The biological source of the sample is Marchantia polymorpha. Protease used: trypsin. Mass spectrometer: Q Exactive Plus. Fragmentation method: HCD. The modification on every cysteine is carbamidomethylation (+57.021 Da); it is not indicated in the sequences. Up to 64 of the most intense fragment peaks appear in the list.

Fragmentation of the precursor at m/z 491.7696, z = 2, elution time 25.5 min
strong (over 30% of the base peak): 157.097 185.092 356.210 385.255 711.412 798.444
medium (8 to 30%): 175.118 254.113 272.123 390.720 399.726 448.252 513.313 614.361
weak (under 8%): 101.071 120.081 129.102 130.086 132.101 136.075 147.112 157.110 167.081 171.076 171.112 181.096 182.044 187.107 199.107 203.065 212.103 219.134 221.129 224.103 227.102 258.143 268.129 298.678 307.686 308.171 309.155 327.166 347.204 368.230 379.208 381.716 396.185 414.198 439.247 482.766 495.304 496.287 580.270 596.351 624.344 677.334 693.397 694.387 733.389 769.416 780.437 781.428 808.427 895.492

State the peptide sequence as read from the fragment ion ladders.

The precursor m/z of 491.7696 at charge 2+ translates to a neutral mass of 981.525 Da.

y series | from C-terminus | start H2O + H+ (19.018):
y1 175.118: +156.100 = R
y3 385.255: +210.137 = possibly L/I + P
y4 513.313: +128.058 = Q
y5 614.361: +101.048 = T
y6 711.412: +97.051 = P
y7 798.444: +87.032 = S
y8 895.492: +97.048 = P
Mass difference, last y ion to MH+: 87.04 = S

The b series goes from the N-terminus, and its starting value is a proton (1.007):
b2 185.092: +184.085 = possibly P + S
b3 272.123: +87.031 = S

Partial sequence: SPSPTQ[210.137 Da]R.

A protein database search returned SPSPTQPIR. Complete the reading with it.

PI accounts for the 210.137 gap (calc. 210.137).
Peptide mass: 981.524 Da (calculated).

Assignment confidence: secure
Fragment annotation:
immonium Q 101.071
a2+ 157.097
b2-H2O+ 167.081
int(PT-CO) 171.112
y1+ 175.118
int(PT-H2O) 181.096
b2+ 185.092
int(PT) 199.107
b3-H2O+ 254.113
b3+ 272.123
y5-H2O++ 298.678
y5++ 307.686
int(PTQ-H2O) 309.155
int(PTQ) 327.166
y6-H2O++ 347.204
y6++ 356.210
y3-NH3+ 368.230
y3+ 385.255
y7-H2O++ 390.720
y7++ 399.726
int(SPTQ) 414.198
y8-H2O++ 439.247
y8++ 448.252
p-H2O++ 482.766
y4-H2O+ 495.304
y4-NH3+ 496.287
y4+ 513.313
b6-H2O+ 580.270
y5-H2O+ 596.351
y5+ 614.361
y6-H2O+ 693.397
y6-NH3+ 694.387
y6+ 711.412
y7-H2O+ 780.437
y7+ 798.444
y8+ 895.492